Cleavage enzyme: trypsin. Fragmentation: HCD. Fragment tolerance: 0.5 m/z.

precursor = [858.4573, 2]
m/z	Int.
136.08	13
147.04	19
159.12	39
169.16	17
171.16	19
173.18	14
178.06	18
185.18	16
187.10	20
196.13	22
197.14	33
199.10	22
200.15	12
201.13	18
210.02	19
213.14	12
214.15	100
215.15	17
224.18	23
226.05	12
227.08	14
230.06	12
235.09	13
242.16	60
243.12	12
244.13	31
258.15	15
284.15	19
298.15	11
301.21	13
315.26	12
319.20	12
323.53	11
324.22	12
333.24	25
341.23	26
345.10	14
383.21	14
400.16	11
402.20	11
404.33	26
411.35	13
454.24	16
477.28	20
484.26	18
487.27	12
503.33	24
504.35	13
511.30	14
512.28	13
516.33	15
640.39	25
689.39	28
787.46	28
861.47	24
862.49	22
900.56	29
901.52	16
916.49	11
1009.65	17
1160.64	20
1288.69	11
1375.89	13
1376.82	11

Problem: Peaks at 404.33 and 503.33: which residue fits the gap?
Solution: Difference 99.00, in line with valine (V) (residue mass 99.07).

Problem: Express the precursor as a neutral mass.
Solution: Computed: 1714.900 Da. Method: (m/z − 1.00728) × 2.

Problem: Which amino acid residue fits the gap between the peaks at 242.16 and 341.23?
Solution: With a residue mass of 99.07, valine (V) matches the gap of 99.07.

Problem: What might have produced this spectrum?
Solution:
#1 QIVSEQGITAWVAWK	very high

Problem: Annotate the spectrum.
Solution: 147.04 y1, 159.12 immonium W, 214.15 a2, 224.18 b2-18, 242.16 b2, 315.26 y2-18, 324.22 b3-17, 333.24 y2, 341.23 b3, 404.33 y3, 503.33 y4, 516.33 y9^2, 689.39 y5, 861.47 y7, 1288.69 y11

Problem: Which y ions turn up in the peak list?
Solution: y1, y2, y3, y4, y5, y7, y9 and y11.